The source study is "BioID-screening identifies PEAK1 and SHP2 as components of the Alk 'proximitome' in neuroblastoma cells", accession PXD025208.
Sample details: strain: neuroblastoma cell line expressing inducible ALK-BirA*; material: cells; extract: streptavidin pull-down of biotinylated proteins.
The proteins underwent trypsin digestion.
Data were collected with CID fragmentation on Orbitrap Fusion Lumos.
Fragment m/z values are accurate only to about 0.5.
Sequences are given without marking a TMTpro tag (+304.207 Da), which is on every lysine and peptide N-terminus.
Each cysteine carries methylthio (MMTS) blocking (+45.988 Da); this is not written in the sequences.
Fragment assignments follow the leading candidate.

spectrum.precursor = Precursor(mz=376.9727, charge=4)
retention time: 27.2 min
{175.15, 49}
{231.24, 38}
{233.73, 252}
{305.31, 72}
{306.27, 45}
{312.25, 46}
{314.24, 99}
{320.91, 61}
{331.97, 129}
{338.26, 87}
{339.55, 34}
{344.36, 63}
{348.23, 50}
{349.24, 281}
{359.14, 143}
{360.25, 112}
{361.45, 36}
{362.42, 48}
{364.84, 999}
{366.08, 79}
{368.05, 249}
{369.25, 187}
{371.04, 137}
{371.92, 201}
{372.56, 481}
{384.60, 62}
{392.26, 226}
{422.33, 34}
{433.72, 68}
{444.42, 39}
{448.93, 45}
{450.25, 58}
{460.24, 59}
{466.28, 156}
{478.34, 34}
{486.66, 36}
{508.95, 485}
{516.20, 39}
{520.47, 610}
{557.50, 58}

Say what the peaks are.
175.15: y1
312.25: y2
466.28: y4
233.73: y4++
331.97: y6++
460.24: y8++
508.95: y9++
557.50: y10++
392.26: b1
422.33: b5++
520.47: b7++
372.56: precursor-H2O++++

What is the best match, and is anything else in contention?
1. SPPTRPVPGHR (prob. 0.99)

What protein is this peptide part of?
Protein sprouty homolog 1 (SPRY1, O43609), residues 139 to 149.

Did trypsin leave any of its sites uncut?
It has none.

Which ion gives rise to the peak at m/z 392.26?
What appears at m/z 392.26 is b1, namely the first residue (S), charge 1+.

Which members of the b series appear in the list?
b1, b5 and b7.